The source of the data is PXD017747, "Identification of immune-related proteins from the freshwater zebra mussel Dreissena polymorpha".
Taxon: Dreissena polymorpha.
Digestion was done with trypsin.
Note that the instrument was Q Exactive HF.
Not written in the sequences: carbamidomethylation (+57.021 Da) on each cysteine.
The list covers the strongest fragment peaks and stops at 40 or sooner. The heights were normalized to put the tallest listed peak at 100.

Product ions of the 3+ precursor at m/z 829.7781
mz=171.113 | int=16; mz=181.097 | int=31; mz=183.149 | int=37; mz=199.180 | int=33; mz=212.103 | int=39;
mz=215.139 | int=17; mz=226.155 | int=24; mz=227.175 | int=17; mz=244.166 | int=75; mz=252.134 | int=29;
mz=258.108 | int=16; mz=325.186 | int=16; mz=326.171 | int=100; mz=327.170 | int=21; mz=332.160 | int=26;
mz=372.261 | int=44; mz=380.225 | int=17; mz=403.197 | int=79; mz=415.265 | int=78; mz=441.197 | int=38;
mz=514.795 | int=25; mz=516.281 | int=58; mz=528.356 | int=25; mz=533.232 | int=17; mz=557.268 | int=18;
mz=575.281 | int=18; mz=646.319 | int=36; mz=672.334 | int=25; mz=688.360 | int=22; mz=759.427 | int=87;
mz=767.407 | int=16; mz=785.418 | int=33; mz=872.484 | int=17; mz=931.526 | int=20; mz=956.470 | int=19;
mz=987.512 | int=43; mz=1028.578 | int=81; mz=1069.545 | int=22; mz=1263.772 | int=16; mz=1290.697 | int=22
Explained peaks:
199.180	a2+
226.155	y2-H2O+
227.175	b2+
244.166	y2+
258.108	int(ADA)
326.171	int(IDP)
332.160	int(PAY)
380.225	y7++
403.197	int(APAY)
441.197	int(DPID)
514.795	y10++
516.281	int(PAYAI)
688.360	b7+
872.484	b9+
931.526	y9+
987.512	b10+
1028.578	y10+
Rank 1: ILGFADAAIDPIDFPTAPAYAIPK
Confidence in the match: probable
Alternatives: none in contention
Mods: none
Elemental formula: C119H179N25O33
Calculated mass: 2486.3097 Da
Mass error: +1.1 ppm
Explained intensity: 50%
Bond coverage: 8 of 23
Observed mass: 2486.312 Da
Stretches of unproven order: G3-A7, A8-I9, P11-F14, T16-A17, P18-I22, P23-K24